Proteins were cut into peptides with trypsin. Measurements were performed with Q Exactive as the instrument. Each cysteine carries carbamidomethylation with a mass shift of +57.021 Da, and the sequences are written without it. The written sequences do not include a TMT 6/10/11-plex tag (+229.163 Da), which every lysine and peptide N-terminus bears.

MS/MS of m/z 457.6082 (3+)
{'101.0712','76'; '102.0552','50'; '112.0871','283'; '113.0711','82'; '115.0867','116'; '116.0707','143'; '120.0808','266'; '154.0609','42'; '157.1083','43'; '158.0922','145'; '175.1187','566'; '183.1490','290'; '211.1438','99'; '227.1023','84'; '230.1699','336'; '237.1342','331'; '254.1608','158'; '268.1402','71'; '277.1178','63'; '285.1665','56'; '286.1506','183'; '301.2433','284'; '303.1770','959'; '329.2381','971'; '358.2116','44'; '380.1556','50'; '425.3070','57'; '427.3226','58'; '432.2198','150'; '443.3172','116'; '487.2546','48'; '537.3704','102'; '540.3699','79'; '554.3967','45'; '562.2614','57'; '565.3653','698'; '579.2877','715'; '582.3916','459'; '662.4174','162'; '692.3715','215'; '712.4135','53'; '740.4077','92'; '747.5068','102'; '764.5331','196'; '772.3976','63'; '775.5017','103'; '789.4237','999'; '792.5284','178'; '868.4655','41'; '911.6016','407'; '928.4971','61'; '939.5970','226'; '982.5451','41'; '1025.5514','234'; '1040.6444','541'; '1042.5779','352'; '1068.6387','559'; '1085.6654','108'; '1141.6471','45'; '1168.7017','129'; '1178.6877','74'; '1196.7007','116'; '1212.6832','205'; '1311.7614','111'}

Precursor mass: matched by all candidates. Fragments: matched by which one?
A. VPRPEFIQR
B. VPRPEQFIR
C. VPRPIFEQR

Choice C, VPRPIFEQR. How many b and y ions does each candidate match? 9 for A, 7 for B and 13 for C.

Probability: 99%
Peak assignments: 101.07 [imm. Q]; 102.06 [imm. E]; 112.09 [imm. R-NH3]; 120.08 [imm. F]; 157.11 [y1-H2O]; 158.09 [y1-NH3]; 175.12 [y1]; 183.15 [internal PI-CO]; 211.14 [internal PI]; 230.17 [whole tag]; 254.16 [internal PR]; 277.12 [internal FE]; 285.17 [y2-H2O]; 286.15 [y2-NH3]; 301.24 [a1]; 303.18 [y2]; 329.24 [b1]; 358.21 [internal PIF]; 432.22 [y3]; 487.25 [internal PIFE]; 554.40 [a3]; 562.26 [y4-NH3]; 565.37 [b3-NH3]; 579.29 [y4]; 582.39 [b3]; 662.42 [b4-NH3]; 692.37 [y5]; 740.41 [internal PRPIFE]; 764.53 [a5]; 772.40 [y6-NH3]; 775.50 [b5-NH3]; 789.42 [y6]; 792.53 [b5]; 911.60 [a6]; 928.50 [y7-NH3]; 939.60 [b6]; 1025.55 [y8-NH3]; 1040.64 [a7]; 1042.58 [y8]; 1068.64 [b7]; 1168.70 [a8]; 1178.69 [b8-H2O]; 1196.70 [b8]